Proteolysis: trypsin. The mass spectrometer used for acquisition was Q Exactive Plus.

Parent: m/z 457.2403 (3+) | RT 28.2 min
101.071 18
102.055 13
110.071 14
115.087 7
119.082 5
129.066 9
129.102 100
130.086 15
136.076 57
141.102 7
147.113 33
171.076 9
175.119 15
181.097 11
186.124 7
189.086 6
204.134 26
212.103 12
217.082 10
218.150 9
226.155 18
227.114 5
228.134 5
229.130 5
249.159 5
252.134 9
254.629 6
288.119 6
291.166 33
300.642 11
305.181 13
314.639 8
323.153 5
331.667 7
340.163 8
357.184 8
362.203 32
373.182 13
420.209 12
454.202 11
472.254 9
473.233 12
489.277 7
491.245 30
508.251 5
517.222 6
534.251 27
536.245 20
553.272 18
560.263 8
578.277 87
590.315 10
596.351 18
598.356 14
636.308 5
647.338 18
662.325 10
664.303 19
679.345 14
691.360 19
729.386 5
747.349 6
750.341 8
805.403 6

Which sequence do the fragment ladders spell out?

The precursor at m/z 457.2403, charge 3+, has a neutral mass of 1368.699 Da.

The y-ion series, read from the C-terminus, with a start of 19.018 (water plus a proton):
y1 147.113: +128.095 = K
y2 204.134: +57.021 = G
y3 291.166: +87.032 = S
y4 362.203: +71.037 = A
y5 491.245: +129.042 = E
y6 578.277: +87.032 = S
y7 691.360: +113.083 = L/I
y8 805.403: +114.043 = N
What is left from the last y ion to MH+: 564.30 = a gap that this step does not resolve

b series, N-terminal end first, starting from the mass of a proton (1.007):
b2 226.155: +225.148 = a gap that fits K + P (order open)
b? 679.345: +453.190 = a gap that this step does not resolve

From b 226.155, y 805.403 and the neutral mass: 339.16 = a gap that this step does not resolve

These singly charged ions give only part of the sequence: <gap 225.148><gap 339.16>NLSEASGK. Each L may be isoleucine.

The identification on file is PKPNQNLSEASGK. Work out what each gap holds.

PK accounts for the 225.148 gap (calc. 225.148).
PNQ accounts for the 339.16 gap (calc. 339.154).
Its calculated mass is 1368.700 Da, and the precursor gives 1368.699.

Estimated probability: 0.99
Identified fragments:
| m/z | ion |
|---|---|
| 101.071 | immonium Q |
| 102.055 | immonium E |
| 129.102 | y1-H2O |
| 130.086 | y1-NH3 |
| 147.113 | y1 |
| 186.124 | y2-H2O |
| 204.134 | y2 |
| 226.155 | b2 |
| 288.119 | internal SEA |
| 291.166 | y3 |
| 331.667 | b6-NH3++ |
| 340.163 | internal PNQ |
| 362.203 | y4 |
| 454.202 | internal PNQN |
| 473.233 | y5-H2O |
| 491.245 | y5 |
| 560.263 | y6-H2O |
| 578.277 | y6 |
| 662.325 | b6-NH3 |
| 679.345 | b6 |
| 691.360 | y7 |
| 805.403 | y8 |